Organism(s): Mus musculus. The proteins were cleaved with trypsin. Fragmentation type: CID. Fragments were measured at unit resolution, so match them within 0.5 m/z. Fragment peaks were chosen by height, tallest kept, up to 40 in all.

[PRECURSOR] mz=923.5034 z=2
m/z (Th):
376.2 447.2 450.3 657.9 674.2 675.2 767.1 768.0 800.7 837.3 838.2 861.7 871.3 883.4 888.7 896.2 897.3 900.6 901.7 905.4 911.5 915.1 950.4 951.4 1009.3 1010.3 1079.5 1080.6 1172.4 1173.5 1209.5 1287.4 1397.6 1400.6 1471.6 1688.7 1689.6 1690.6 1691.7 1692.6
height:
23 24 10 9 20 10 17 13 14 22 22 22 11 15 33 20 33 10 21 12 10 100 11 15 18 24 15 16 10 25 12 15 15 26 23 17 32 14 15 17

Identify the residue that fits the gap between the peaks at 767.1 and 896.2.
For a gap of 129.1, the match is glutamate (E), with residue mass 129.0.

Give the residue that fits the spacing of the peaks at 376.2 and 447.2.
The gap comes to 71.0. The residue that fits is alanine (A), residue mass 71.0.

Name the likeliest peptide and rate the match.
[+229.1629]-GYSTEEIYNLAK[+229.1629]
ID confidence: secure

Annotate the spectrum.
y1 = 376.2; y2 = 447.2; b2 = 450.3; y4 = 674.2; y4 13C = 675.2; b5 = 767.1; y5 = 837.3; b6 = 896.2; y6 = 950.4; b7 = 1009.3; y7 = 1079.5; b8 = 1172.4

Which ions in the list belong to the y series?
y1, y2, y4, y5, y6 and y7.

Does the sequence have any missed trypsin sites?
No site was missed.